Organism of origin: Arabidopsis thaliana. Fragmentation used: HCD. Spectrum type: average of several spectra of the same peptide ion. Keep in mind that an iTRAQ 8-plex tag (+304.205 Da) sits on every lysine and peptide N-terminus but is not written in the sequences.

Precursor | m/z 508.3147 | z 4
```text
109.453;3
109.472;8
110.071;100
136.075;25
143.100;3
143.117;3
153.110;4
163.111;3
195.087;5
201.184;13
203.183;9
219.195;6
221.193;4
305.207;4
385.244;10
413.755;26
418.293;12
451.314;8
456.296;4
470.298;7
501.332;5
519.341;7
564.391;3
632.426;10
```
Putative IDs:
- LTLHGLVQHYIK, probability 99%
Monoisotopic mass: 2029.2298 Da
Share of listed intensity explained: 79%
Bond coverage: 8 of 11
Identified fragments:
110.071 → imm. H
136.075 → imm. Y
195.087 → HG internal
305.207 → whole tag
385.244 → b4²⁺
413.755 → b5²⁺
418.293 → b1
451.314 → y1
470.298 → b6²⁺
501.332 → b2-H2O
519.341 → b2
564.391 → y2
632.426 → b3